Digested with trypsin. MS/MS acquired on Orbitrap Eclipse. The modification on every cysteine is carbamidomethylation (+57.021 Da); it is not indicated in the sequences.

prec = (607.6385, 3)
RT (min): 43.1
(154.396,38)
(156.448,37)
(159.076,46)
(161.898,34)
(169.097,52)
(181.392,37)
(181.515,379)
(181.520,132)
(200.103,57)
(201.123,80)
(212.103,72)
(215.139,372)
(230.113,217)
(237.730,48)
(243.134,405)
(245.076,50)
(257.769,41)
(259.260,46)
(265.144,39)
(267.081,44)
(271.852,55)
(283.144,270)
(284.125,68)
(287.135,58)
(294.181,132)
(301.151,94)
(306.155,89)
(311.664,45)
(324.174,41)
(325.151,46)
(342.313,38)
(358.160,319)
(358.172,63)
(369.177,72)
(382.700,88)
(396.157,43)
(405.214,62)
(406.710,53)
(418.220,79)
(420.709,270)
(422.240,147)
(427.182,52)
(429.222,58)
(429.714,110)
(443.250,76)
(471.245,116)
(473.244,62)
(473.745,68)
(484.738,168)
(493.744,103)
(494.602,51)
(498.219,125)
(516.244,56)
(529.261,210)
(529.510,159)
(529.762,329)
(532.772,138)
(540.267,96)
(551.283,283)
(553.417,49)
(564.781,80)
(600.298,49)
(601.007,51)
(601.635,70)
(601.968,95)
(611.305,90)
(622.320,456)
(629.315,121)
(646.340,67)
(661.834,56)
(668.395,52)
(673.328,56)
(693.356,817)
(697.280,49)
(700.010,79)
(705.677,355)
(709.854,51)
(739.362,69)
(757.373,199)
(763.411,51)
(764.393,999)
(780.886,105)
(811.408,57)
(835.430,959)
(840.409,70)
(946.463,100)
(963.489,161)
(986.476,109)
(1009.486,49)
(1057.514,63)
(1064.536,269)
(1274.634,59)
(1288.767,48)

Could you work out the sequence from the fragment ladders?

The 3+ precursor at m/z 607.6385 corresponds to a neutral mass of 1819.894 Da.

The y ladder begins at 19.018 (water plus a proton) and is read from the C-terminus:
y2 294.181: +275.163 = perhaps F + K (order unknown)
y3 422.240: +128.059 = Q
y4 551.283: +129.043 = E
y5 622.320: +71.037 = A
y6 693.356: +71.036 = A
y7 764.393: +71.037 = A
y8 835.430: +71.037 = A
y9 963.489: +128.059 = Q
y10 1064.536: +101.047 = T
End of the y ladder to MH+: 756.36 = a gap, left open

Series: b; read from: N-terminus; start: a proton (1.007):
b2 243.134: +242.127 = perhaps E + L/I, or K + N (order unknown)
b3 358.160: +115.026 = D
b4 471.245: +113.085 = L/I
b6 629.315: +158.070 = perhaps A + S, or G + T (order unknown)
b7 757.373: +128.058 = Q
b9 986.476: +229.103 = perhaps Q + T (order unknown)
b10 1057.514: +71.038 = A

Combined: [242.127]DL[158.070]QTQAAAAEQ[275.163]. These steps give only the mass of each gap. I and L are not distinguished.

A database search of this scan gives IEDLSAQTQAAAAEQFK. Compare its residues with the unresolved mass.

242.127: IE, 242.127 by calculation
158.070: SA, 158.069 by calculation
275.163: FK, 275.163 by calculation
The peptide's calculated mass is 1819.895 Da.

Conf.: very strong, 99%
Explained peaks: 159.08 -> internal-SA; 200.10 -> internal-AQ; 201.12 -> internal-LS; 212.10 -> internal-QT-H2O; 215.14 -> a2+; 230.11 -> internal-QT; 243.13 -> b2+; 245.08 -> internal-ED; 287.14 -> internal-SAQ; 294.18 -> y2+; 301.15 -> internal-AQT; 311.66 -> y5++; 358.16 -> b3+; 358.17 -> internal-QTQ; 382.70 -> y7++; 405.21 -> y3-NH3+; 418.22 -> y8++; 422.24 -> y3+; 443.25 -> a4+; 471.25 -> b4+; 473.24 -> y9-H2O++; 473.75 -> y9-H2O++ 13C; 532.77 -> y10++; 540.27 -> b5-H2O+; 551.28 -> y4+; 601.64 -> parent-H2O+++; 601.97 -> parent-NH3+++; 611.31 -> b6-H2O+; 622.32 -> y5+; 629.32 -> b6+; 693.36 -> y6+; 739.36 -> b7-H2O+; 757.37 -> b7+; 764.39 -> y7+; 780.89 -> y15-H2O++; 835.43 -> y8+; 840.41 -> b8-H2O+; 946.46 -> y9-NH3+; 963.49 -> y9+; 986.48 -> b9+; 1057.51 -> b10+; 1064.54 -> y10+